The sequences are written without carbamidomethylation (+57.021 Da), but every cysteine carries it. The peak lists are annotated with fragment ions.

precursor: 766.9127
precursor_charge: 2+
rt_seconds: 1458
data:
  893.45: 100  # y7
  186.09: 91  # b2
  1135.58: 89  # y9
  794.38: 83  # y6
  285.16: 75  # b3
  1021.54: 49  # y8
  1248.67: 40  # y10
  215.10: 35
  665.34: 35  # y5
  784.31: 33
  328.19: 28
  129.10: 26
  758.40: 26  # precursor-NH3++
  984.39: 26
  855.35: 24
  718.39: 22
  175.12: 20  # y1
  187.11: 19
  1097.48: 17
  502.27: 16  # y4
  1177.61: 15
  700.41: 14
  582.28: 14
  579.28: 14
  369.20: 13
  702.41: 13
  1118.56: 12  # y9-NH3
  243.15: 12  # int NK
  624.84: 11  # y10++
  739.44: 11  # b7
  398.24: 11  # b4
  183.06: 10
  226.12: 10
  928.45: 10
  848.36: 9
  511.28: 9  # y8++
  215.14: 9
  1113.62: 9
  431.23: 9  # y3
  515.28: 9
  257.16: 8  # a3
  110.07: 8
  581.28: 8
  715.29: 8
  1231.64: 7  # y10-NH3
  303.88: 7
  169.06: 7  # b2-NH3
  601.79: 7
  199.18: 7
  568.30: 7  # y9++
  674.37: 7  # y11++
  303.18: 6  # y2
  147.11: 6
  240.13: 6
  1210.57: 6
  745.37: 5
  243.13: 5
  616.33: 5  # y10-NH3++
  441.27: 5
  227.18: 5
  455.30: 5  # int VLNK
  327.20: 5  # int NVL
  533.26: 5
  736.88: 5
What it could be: {"ANVLNKVEYAQQR": "secure"}
Modifications: none; Molecular formula: C66H109N21O21; Calculated monoisotopic mass: 1531.8107 Da; Bond coverage: 11 of 12; Organism: Homo sapiens; Precursor neutral mass: 1531.811 Da; Residues whose order the peaks leave open: A1-N2

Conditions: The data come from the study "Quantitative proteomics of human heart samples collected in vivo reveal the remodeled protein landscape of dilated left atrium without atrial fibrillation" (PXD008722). Derived from Homo sapiens. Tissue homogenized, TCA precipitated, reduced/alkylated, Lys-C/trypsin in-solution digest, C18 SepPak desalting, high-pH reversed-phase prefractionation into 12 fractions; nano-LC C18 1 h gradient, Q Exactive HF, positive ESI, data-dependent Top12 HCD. Protein cleavage by trypsin. Ions fragmented via HCD.